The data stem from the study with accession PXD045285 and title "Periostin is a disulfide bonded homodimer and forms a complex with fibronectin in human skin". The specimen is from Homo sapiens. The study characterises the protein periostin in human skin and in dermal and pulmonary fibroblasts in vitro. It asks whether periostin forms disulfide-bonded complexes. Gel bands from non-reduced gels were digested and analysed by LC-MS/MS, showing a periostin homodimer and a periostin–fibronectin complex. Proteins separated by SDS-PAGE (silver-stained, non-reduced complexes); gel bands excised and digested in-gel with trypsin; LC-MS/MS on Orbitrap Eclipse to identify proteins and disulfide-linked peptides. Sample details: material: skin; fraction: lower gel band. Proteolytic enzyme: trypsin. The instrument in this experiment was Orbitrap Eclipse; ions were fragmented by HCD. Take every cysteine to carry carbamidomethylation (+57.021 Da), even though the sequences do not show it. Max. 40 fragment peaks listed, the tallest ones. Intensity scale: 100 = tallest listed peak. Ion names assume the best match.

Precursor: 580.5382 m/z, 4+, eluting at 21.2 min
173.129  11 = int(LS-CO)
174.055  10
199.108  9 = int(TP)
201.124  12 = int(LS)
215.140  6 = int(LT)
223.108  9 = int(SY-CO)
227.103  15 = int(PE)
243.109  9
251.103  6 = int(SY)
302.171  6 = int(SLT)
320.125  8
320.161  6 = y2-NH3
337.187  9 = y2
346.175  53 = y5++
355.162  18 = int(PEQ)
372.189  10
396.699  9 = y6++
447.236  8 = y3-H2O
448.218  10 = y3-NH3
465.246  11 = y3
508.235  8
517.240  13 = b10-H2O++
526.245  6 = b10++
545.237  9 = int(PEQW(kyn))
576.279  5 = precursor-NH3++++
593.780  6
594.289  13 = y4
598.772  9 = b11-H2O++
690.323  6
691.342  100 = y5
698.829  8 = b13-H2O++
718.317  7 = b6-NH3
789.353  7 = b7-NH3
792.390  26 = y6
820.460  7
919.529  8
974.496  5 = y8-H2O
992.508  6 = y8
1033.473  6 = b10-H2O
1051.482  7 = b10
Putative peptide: QSNNKYAASSYLSLTPEQW(kyn)K 40%
Measured neutral mass: 2318.124 Da